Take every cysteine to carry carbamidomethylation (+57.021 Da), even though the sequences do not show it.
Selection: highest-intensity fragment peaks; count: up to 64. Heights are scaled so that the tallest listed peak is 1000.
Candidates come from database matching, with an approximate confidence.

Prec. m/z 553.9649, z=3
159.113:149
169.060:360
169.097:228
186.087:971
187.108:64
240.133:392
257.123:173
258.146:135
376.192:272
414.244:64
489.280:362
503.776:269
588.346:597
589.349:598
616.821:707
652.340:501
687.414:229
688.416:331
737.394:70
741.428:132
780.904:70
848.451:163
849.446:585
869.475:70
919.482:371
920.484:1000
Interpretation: VSAVAPEHQVVEAPAR
Estimated confidence: 99%
Chemical formula: C72H118N22O23
Mass error: -0.7 ppm
Intensity explained: 32%
Bond coverage: 9 of 15
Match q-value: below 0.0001
From protein: Phosphogluconate dehydratase (edd, Q88P43)
Location: 434-449
Taxon: Pseudomonas putida
Order not shown by the fragments: P6-E7, V10-E12, A13-R16
Ion assignments: a(2) (159.11) | b(2)-H2O (169.10) | b(2) (187.11) | b(3)-H2O (240.13) | b(3) (258.15) | y(4) (414.24) | y(9)^2+ (503.78) | y(11)^2+ (616.82) | y(12)^2+ (652.34) | y(14)^2+ (737.39) | y(7) (741.43) | y(15)^2+ (780.90) | y(8) (869.48)

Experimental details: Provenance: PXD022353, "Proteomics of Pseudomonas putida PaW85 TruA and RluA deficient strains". The origin of the sample is Pseudomonas putida KT2440. Conditions of this sample: strain: PaW85 (KT2440 isogenic); material: whole cells; genotype: wild type; medium: M9 glucose + casamino acids; time: mid-log phase. Enzymatic digestion was performed using trypsin. Acquisition instrument: LTQ Orbitrap XL.